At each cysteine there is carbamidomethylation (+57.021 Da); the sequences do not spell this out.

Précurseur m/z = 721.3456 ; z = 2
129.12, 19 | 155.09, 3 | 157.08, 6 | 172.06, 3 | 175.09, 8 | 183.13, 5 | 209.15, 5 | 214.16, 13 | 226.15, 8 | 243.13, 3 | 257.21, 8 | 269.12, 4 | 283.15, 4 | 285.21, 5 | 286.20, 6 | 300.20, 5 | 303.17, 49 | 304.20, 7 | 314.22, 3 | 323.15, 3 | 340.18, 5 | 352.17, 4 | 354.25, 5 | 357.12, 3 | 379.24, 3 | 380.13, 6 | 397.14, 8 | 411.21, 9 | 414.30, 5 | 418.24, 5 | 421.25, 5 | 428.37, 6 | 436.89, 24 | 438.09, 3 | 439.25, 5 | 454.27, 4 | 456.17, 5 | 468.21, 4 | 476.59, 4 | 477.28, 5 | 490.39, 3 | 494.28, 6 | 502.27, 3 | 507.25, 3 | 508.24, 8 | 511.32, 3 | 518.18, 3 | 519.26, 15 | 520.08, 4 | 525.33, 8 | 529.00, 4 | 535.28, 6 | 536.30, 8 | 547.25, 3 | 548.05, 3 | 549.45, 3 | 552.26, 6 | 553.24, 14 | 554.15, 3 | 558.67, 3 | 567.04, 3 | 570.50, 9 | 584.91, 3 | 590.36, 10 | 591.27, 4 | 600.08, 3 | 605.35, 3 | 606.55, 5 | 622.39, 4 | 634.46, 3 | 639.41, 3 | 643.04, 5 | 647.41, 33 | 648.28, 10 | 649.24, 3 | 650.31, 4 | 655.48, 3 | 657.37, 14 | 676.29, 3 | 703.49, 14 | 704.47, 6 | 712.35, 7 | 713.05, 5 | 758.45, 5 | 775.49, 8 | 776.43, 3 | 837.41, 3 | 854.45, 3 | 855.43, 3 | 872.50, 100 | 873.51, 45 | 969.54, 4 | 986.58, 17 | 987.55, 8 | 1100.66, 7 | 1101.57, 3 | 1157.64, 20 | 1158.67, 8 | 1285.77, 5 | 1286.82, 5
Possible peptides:
* GVGAGNNPQGATDQR (confidence 99%)
Modifications: none | Chemical formula: C56H92N22O23 | Calculated mass: 1440.6706 Da | Error: +4.2 ppm | Share of listed intensity explained: 62% | Backbone bonds with an ion: 13 of 14 | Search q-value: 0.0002 | Stretches of unproven order: G1-V2
Assignments:
175.09: y1
303.17: y2
418.24: y3
519.26: y4
590.36: y5
647.41: y6
775.49: y7
872.50: y8
436.89: y8(2+)
986.58: y9
1100.66: y10
1157.64: y11
157.08: b2
214.16: b3
286.20: y2-17
502.27: y4-17
758.45: y7-17
854.45: y8-18
855.43: y8-17
969.54: y9-17
439.25: b6-17
552.26: b7-18
553.24: b7-17
650.31: b8-17
129.12: a2
257.21: a4
314.22: a5
639.41: a8
570.50: y11-18(2+) or b7
520.08: y4 M+1
554.15: b7-17 M+1
591.27: y5 M+1
648.28: y6 M+1
776.43: y7 M+1
873.51: y8 M+1
987.55: y9 M+1
1101.57: y10 M+1
1158.67: y11 M+1

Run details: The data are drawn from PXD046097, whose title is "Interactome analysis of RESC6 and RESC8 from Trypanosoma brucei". Organism of origin: Trypanosoma brucei. Sample conditions: strain: procyclic form 29-13; material: mitochondrial extract; extract: streptavidin pulldown of biotinylated proteins; genotype: RESC8-TurboID, RESC14 RNAi. The enzyme used for digestion was trypsin. The instrument was Orbitrap Fusion Lumos, and the fragmentation method was HCD. Fragment masses are of low resolution, good to about 0.5 m/z.